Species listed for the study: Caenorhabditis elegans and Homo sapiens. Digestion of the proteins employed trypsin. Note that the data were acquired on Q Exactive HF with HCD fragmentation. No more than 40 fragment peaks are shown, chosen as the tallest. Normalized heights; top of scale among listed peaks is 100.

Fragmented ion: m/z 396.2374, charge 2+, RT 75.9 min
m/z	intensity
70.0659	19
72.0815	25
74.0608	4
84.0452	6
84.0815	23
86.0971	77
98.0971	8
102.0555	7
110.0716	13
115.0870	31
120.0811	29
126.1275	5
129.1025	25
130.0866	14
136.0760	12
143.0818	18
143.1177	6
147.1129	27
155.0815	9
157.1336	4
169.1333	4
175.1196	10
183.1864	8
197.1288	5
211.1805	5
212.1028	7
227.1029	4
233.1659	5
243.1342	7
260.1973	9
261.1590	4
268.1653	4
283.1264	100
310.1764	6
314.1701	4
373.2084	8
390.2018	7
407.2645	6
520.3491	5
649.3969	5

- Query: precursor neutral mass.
  790.460 Da, calculated as (m/z − 1.00728) × 2.

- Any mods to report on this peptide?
  Modifications to report: none.

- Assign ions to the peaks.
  [(147.1129, "y(1)"), (260.1973, "y(2)"), (407.2645, "y(3)"), (520.3491, "y(4)"), (649.3969, "y(5)"), (143.0818, "b(2)"), (129.1025, "y(1)-H2O"), (130.0866, "y(1)-NH3"), (115.0870, "a(2)"), (314.1701, "internal AEL"), (390.2018, "internal ELF"), (84.0452, "imm(E-H2O)"), (84.0815, "imm(K-NH3)"), (86.0971, "imm(L/I)"), (102.0555, "imm(E)"), (120.0811, "imm(F)")]

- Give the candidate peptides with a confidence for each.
  AAELFIK
Probability correct: 0.90
Lower-ranked matches: AAEIFLK, 0.05

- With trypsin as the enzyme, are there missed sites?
  None were missed.

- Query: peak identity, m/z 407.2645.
  The ion y(3) accounts for m/z 407.2645: the last 3 residues (FIK), charge 1+.

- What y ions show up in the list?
  y1, y2, y3, y4 and y5.